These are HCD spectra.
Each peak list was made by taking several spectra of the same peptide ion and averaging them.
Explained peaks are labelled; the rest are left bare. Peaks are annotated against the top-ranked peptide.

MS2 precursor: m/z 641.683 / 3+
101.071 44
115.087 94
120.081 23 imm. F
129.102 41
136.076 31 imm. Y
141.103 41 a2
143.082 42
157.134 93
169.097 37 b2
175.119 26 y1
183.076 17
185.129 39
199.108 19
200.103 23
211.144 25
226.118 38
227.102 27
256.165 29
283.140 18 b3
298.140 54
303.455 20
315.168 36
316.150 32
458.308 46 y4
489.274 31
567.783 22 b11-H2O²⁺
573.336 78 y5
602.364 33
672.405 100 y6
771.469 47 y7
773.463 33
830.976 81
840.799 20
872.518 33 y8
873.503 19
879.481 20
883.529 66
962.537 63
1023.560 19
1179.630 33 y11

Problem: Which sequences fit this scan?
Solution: PANSFKVGSYTVVDALVR, 99%

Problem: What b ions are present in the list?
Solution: b2 and b3.

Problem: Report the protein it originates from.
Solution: Ferrichrome outer membrane transporter/phage receptor (fhuA, P06971), residues 679 to 696.

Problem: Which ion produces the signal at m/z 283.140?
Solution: m/z 283.140 corresponds to b3, i.e. the first 3 residues (PAN), charge 1+.